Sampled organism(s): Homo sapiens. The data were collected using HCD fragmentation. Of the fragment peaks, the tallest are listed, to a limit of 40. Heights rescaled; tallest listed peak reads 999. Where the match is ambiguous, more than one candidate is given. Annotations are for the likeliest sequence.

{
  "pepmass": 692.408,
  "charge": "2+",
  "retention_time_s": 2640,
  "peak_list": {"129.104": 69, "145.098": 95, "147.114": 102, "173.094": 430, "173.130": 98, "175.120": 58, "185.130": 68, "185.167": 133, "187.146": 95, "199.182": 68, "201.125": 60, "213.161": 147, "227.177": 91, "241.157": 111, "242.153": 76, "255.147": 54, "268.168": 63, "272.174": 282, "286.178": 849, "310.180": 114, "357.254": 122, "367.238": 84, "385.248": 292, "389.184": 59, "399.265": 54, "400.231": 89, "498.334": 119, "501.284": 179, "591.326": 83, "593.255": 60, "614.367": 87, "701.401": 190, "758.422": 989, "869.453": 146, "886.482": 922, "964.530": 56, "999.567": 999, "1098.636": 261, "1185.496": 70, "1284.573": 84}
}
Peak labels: y1 +R (175.120) | y2 +P (272.174) | y3 +Q (400.231) | y4 +T (501.284) | y5 +L (614.367) | y6 +S (701.401) | y7 +G (758.422) | y8 +Q (886.482) | y9 +L (999.567) | y10 +V (1098.636) | b2 +TA (173.094) | b3 +L (286.178) | b4 +V (385.248) | b5 +L (498.334) | y2-NH3 (255.147) | y8-NH3 (869.453) | b3-H2O (268.168) | b4-H2O (367.238) | a2 (145.098) | a4 (357.254) | int SL-CO (173.130) | int AL (185.130) | int LV-CO (185.167) | int SL (201.125) | int LV (213.161) | int LQ (242.153)
Best candidate: TALVLQGSLTQPR
Match probability: 99%
Intensity explained: 86%
Bond coverage: 11 of 12
Protein: Ubiquitin conjugation factor E4 B (UBE4B, O95155)
Location: 468-480
Observed mass: 1382.801 Da
Residues the ladder does not order: T1-A2